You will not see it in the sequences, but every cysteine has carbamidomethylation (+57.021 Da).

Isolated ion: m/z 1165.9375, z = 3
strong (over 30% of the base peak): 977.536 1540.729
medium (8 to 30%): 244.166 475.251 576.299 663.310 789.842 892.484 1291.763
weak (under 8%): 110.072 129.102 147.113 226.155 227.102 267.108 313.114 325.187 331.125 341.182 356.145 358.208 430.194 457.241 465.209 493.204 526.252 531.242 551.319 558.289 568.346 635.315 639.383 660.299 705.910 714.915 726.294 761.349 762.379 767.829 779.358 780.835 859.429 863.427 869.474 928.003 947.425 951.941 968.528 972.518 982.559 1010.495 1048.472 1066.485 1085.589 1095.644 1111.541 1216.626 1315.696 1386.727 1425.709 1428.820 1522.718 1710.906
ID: [Carbamyl]-IWHHTFYNELRVAPEEHPTLLTEAPLNPK [probable, 90%]
PTMs: carbamylation on the N-terminus
Formula: C161H239N43O45
Theoretical neutral mass: 3494.7735 Da
Precursor error: +4.9 ppm
Intensity explained: 13%
Neutral mass: 3494.791 Da
Order not fixed by the main ion series: I1-T19, T22-E23, P25-L26
Fragment matches: 110.07 Imm-H; 129.10 a1; 147.11 y1; 226.16 y2-H2O; 244.17 y2; 325.19 int(PLN); 341.18 y3-NH3; 356.15 int(PEE); 358.21 y3; 465.21 int(EHPT); 493.20 int(PEEH); 551.32 y5-NH3; 568.35 y5; 639.38 y6; 869.47 y8; 982.56 y9; 1095.64 y10

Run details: The sample is from Homo sapiens. Saliva proteomes were collected with cotton swabs from healthy donors at waking and after breakfast and tooth brushing. Single-run and basic reversed-phase fractionated measurements quantify human and bacterial proteins. The design supports comparing the waking state with the post-prandial state. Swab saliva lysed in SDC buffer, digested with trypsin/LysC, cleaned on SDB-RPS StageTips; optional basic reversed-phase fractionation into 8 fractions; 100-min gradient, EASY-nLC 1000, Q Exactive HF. Sample details: material: saliva; clinical group: healthy; fraction: 6. The digestion used trypsin. MS2 fragmentation method: HCD.